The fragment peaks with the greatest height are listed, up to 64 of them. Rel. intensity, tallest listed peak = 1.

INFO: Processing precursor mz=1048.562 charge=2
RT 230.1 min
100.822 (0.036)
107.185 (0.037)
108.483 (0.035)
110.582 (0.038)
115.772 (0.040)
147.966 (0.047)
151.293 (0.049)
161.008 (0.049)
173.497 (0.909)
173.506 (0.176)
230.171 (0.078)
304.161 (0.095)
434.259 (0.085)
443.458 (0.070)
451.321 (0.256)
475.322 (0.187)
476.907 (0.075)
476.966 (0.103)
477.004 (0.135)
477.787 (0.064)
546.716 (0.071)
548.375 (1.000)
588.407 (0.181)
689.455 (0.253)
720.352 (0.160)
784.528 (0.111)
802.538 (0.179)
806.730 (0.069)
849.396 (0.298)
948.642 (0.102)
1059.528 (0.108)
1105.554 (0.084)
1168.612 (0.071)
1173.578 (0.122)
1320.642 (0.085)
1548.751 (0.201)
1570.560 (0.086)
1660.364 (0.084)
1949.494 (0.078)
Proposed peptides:
1. (+304.21)-EGGGDEPLNFLDPK(+304.21) (confidence 0.99)
Mods: a TMTpro tag on the N-terminus and a TMTpro tag on K14; Molecular formula: C81[13C]14H148N18[15N]4O30; Monoisotopic mass: 2095.1083 Da; Share of listed intensity explained: 39%; Precursor neutral mass: 2095.109 Da; Stretches of unproven order: G2-D5, P7-L8, L11-D12
Identified fragments:
y1 +K(+304.21)	451.321
y2 +P	548.375
b1 +(+304.21)-E	434.259
b5	720.352
b6 +E	849.396
b8 +PL	1059.528
b9 +N	1173.578
b10 +F	1320.642
b12 +LD	1548.751

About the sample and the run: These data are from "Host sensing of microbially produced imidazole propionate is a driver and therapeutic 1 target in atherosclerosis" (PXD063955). Organism: Mus musculus. Digested with trypsin. How were the spectra acquired? On Orbitrap Fusion, using HCD.